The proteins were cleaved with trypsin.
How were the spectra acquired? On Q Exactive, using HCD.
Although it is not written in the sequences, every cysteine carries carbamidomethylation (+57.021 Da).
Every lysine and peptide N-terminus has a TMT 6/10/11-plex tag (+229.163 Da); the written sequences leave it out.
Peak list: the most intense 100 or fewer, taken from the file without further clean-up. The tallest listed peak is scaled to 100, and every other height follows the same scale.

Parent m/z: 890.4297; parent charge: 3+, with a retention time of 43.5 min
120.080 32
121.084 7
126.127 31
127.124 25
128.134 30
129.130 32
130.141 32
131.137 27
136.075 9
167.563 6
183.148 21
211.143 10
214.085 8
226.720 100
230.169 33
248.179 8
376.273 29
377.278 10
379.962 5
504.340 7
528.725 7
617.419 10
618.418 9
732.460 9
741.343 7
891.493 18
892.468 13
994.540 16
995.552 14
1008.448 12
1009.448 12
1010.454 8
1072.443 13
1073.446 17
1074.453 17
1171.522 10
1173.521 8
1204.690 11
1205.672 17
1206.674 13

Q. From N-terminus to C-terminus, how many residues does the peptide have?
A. Peptide length = 18 residues.

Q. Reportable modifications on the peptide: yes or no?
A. Yes, modified as follows: oxidation on M1 and oxidation on M10.

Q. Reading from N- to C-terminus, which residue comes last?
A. Lysine, symbol K.

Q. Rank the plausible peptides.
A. M(ox)SNYDTDVFM(ox)PIFDDIQK
Match confidence: 99%

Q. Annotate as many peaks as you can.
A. 120.080 = Imm-F | 121.084 = Imm-F isotope | 126.127 = reporter ion | 127.124 = reporter ion | 128.134 = reporter ion | 129.130 = reporter ion | 130.141 = reporter ion | 131.137 = reporter ion | 136.075 = Imm-Y | 230.169 = whole tag | 376.273 = y1 | 377.278 = y1 isotope | 504.340 = y2 | 617.419 = y3 | 732.460 = y4 | 741.343 = b4 | 994.540 = y6 | 995.552 = y6 isotope | 1008.448 = b7-CH4SO | 1009.448 = b7-CH4SO isotope | 1010.454 = b7-CH4SO 2nd isotope | 1072.443 = b7 | 1073.446 = b7 isotope | 1074.453 = b7 2nd isotope | 1171.522 = b8 | 1204.690 = y8

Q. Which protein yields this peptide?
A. Alanine--tRNA ligase (ALATS, P36428), residues 308 to 325 (other genes whose proteins hold it: 4).

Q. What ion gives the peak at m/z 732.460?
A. That's y4 at m/z 732.460, in other words the last 4 residues (DIQK), charge 1+.

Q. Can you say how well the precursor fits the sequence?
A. A theoretical m/z of 890.4342 puts the error at -5.0 ppm.

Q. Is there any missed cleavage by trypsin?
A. No.